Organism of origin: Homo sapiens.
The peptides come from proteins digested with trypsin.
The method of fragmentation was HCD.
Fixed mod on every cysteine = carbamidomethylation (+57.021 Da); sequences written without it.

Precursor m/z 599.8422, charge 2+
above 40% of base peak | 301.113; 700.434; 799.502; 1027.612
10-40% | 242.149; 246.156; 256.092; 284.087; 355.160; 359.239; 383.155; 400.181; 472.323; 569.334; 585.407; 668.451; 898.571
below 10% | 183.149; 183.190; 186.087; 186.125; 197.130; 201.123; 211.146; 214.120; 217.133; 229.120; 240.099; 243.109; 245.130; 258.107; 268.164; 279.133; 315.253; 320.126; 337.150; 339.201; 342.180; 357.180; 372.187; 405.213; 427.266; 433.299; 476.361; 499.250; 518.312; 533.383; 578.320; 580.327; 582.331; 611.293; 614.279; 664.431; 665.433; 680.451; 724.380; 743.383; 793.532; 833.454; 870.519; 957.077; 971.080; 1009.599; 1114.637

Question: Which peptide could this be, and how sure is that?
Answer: [+43.0058]-QEVVDLLLAR (99%)

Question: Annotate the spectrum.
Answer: 246.16 y(2)+, 284.09 b(2)-NH3+, 301.11 b(2)+, 359.24 y(3)+, 372.19 a(3)+, 383.16 b(3)-NH3+, 400.18 b(3)+, 472.32 y(4)+, 499.25 b(4)+, 585.41 y(5)+, 614.28 b(5)+, 700.43 y(6)+, 799.50 y(7)+, 898.57 y(8)+, 1009.60 y(9)-H2O+, 1027.61 y(9)+

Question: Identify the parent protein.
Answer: Ankyrin repeat and KH domain-containing protein 1 (ANKHD1, Q8IWZ3), residues 1135 to 1144.